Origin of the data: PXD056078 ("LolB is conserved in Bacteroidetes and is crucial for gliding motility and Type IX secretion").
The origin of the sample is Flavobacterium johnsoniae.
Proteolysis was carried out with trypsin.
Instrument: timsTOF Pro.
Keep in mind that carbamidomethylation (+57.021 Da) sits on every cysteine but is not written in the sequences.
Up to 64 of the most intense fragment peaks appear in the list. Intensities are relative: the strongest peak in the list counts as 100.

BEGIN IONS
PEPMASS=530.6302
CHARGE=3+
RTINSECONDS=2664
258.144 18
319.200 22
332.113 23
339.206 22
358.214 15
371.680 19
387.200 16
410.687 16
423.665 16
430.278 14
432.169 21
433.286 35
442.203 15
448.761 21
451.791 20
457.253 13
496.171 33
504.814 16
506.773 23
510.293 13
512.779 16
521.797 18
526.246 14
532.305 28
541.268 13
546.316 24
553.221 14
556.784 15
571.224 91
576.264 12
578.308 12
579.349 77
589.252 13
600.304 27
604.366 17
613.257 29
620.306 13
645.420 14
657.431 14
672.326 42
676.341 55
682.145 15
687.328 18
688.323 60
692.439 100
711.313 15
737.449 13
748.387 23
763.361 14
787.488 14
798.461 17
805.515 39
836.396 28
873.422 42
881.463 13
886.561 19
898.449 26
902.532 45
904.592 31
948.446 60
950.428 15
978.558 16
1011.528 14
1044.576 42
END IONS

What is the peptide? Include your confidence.
EKN(+0.98)SEVPIIFLTAK
ID confidence: 0.95

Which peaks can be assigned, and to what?
b(2) = 258.144; y(3) = 319.200; y(8)++ = 451.791; y(5) = 579.349; b(5) = 589.252; b(6) = 688.323; y(6) = 692.439; y(7) = 805.515; b(8) = 898.449; b(9) = 1011.528

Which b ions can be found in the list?
b2, b5, b6, b8 and b9.

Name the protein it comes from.
DNA-binding response regulator, OmpR family, contains REC and winged-helix (WHTH) domain (SAMN05444388_104116, A0A1M5MBT7), residues 73 to 86 (other genes whose proteins hold it: 1).

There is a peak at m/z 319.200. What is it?
The ion y(3) accounts for m/z 319.200: the last 3 residues (TAK), charge 1+.